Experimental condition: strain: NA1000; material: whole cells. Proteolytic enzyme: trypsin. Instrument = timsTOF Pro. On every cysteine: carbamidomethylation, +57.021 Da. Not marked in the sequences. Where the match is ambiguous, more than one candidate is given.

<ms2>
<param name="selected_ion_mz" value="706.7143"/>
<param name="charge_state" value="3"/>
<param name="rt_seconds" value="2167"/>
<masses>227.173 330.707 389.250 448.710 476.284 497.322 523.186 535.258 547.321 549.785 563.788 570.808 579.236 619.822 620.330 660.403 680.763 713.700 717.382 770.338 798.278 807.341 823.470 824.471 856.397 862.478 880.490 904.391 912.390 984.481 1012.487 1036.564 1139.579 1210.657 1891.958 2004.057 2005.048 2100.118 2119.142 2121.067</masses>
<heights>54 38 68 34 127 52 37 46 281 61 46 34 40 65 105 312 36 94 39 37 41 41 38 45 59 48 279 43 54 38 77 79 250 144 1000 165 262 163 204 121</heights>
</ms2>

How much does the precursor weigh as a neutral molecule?
The neutral mass is 2117.121 Da, from (m/z − 1.00728) × 3.

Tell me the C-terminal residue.
That is arginine (R).

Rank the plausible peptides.
IIGGRPGTGGTDGVGYLASTLR
Assignment confidence: very high

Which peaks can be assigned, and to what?
y20 (1891.958); y6 (660.403); y5 (547.321); y8 (880.490); y21 (2005.048); b13 (1139.579); y4 (476.284); y10 (1036.564); y3 (389.250); b14²⁺ (619.822); b2 (227.173); b5 (497.322); y8-H2O (862.478); y7 (823.470); y6²⁺ (330.707)